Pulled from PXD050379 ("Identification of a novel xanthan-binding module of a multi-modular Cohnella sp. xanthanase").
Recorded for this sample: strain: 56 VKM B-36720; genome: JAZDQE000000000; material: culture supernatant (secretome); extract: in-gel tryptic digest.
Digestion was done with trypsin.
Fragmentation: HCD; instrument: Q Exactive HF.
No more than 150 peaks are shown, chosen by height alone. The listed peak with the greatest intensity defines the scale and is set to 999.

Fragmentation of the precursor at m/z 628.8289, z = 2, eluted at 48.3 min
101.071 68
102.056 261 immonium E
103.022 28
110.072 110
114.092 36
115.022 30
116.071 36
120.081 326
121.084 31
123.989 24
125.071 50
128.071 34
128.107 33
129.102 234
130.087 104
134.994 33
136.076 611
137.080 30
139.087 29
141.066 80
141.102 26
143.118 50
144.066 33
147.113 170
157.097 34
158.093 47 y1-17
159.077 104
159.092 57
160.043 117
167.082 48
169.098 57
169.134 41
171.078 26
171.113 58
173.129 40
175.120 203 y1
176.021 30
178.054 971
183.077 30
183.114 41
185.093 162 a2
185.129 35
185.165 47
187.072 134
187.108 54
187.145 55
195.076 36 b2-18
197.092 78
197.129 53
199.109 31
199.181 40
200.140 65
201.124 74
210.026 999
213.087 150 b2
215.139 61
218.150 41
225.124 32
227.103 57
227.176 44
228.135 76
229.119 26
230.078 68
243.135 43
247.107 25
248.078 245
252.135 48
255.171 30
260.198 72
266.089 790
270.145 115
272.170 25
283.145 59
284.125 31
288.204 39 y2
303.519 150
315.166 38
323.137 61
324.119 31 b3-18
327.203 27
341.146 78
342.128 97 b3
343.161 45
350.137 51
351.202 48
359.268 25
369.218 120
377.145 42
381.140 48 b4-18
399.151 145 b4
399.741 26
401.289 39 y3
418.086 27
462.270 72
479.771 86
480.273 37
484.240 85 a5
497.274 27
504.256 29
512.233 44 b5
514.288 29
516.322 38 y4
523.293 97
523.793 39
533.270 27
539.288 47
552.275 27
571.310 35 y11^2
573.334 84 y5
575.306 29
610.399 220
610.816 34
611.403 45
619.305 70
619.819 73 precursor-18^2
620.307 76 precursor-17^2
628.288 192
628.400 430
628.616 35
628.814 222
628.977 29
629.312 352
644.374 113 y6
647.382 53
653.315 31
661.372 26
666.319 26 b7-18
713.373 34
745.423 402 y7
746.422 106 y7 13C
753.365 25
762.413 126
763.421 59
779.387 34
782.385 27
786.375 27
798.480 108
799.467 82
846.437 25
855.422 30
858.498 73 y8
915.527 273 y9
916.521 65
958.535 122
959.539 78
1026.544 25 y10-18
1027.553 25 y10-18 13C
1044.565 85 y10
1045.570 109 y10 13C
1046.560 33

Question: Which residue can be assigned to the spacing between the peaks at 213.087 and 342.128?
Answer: The distance between the peaks is 129.041, which fits the residue mass of glutamate (E), 129.043.

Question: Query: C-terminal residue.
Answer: Arginine, symbol R.

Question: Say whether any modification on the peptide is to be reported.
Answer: Nope.

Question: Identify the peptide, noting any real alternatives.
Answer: DPEGITAGDIIR, probability 0.99